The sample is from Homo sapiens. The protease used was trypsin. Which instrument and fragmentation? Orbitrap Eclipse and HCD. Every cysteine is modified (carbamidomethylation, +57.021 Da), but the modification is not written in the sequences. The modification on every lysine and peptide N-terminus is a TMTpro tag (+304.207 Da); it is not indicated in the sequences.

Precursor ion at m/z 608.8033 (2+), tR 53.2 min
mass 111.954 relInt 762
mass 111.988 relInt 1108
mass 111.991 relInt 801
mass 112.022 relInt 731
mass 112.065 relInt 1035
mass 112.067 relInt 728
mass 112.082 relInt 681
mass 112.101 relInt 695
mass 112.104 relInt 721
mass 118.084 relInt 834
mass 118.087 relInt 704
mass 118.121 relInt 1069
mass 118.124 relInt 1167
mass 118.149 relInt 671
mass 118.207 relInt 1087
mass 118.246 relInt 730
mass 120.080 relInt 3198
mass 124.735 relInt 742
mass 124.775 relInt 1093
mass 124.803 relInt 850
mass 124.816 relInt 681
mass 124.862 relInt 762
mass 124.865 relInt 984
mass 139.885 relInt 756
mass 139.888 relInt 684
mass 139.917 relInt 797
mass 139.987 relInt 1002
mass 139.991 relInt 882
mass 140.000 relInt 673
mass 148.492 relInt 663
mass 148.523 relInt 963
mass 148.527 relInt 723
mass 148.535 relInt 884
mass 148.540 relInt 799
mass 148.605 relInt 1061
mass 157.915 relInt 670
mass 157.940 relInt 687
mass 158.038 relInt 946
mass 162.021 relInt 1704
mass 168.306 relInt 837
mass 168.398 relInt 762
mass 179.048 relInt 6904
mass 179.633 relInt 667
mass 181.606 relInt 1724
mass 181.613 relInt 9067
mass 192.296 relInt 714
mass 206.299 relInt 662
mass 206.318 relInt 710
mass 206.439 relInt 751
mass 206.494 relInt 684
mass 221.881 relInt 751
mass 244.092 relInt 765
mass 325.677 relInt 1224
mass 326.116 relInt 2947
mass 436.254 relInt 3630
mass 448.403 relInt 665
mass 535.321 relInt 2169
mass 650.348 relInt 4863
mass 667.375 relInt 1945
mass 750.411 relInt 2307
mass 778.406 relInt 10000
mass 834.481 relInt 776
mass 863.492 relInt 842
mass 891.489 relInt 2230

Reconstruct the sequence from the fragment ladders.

The precursor, m/z 608.8033 with charge state 2+, has neutral mass 1215.592 Da.

b ladder from the N-terminus, baseline proton = 1.007:
b1 436.254: +435.247 = M with the terminal +304.21
b2 535.321: +99.067 = V
b3 650.348: +115.027 = D
b4 778.406: +128.058 = Q
b5 891.489: +113.083 = L/I
Taking water and the last b ion from MH+ leaves 307.10 = possibly C(+57.02) + F

Combined: MVDQL[gap 307.10]. These steps give only the mass of each gap. Any L could be I.

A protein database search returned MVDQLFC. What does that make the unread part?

307.10: FC[Carbamidomethyl], 307.099 by calculation
Its calculated mass is 1215.595 Da, and the precursor gives 1215.592.

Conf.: secure
Peak identities: F immonium 120.080, y1 179.048, y2 326.116, b1 436.254, b2 535.321, b3 650.348, a4 750.411, b4 778.406, a5 863.492, b5 891.489